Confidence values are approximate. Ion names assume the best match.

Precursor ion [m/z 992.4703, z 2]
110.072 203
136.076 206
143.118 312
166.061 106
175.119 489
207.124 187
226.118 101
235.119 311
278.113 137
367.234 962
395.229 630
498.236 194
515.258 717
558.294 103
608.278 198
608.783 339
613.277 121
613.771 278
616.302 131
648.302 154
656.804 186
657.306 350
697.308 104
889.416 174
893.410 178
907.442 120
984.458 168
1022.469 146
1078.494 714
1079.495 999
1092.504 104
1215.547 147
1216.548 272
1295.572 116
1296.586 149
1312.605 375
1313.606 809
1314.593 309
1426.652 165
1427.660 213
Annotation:
- y1, 175.119
- y4, 515.258
- y5, 616.302
- y7, 893.410
- y9, 1078.494
- y10, 1215.547
- y10++, 608.278
- y11, 1312.605
- y11++, 656.804
- y12, 1426.652
- b4, 395.229
- b5, 558.294
- y4-NH3, 498.236
- y11-NH3, 1295.572
- b8-NH3, 889.416
- a4, 367.234
- int(PH-CO), 207.124
- int(PQ), 226.118
- int(PH), 235.119
- int(YN), 278.113
- int(PHGQNY), 697.308
- imm(H), 110.072
- imm(Y), 136.076
- y11-NH3 iso1, 1296.586
- y12 iso1, 1427.660
Possible peptides:
- [-17.0265]-QIGIYNPHGQNYTPQDR 99%
Modifications: cyclisation to pyroglutamate on the N-terminus
Formula: C87H126N26O28
Mass error: +1.3 ppm
Explained intensity: 61%
Bond coverage: 9 of 16
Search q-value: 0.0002
Neutral mass: 1982.926 Da
Residues whose order the peaks leave open: Q1-I4, G9-Q10, N11-Y12, P14-D16

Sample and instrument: Species sampled: Vibrio cholerae O1 biovar El Tor str. N16961. Protease used: trypsin. Instrument: Orbitrap Fusion Lumos.